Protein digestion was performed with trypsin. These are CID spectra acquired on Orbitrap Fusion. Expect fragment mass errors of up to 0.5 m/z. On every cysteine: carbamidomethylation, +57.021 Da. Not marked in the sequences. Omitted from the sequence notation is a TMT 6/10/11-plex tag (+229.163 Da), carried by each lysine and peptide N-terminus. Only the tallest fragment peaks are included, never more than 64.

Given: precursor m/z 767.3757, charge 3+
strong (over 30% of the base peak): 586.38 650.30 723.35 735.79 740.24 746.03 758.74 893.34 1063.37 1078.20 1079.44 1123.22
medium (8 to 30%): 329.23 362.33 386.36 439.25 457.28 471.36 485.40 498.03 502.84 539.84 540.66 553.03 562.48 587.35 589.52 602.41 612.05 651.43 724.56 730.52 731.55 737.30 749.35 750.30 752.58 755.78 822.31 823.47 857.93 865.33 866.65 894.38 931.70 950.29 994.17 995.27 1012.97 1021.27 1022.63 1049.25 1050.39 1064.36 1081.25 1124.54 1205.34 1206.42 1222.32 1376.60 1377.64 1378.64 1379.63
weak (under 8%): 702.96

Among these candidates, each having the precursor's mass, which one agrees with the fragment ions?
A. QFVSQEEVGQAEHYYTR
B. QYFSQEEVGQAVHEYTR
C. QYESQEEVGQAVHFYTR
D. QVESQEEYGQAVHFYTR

Candidate C: QYESQEEVGQAVHFYTR. Matching b and y ions: 8 for A, 6 for B, 20 for C and 16 for D.

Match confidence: 0.99
Peak identities:
  362.33 y5(2+)
  439.25 y3
  539.84 y9(2+)
  586.38 y4
  587.35 y4 iso1
  589.52 y10(2+)
  612.05 b8(2+)
  650.30 b3
  651.43 b3 iso1
  723.35 y5
  737.30 b4
  740.24 b11(2+)
  822.31 y6
  857.93 b13(2+)
  865.33 b5
  893.34 y7
  894.38 y7 iso1
  931.70 b14(2+)
  1012.97 b15(2+)
  1063.37 b16(2+)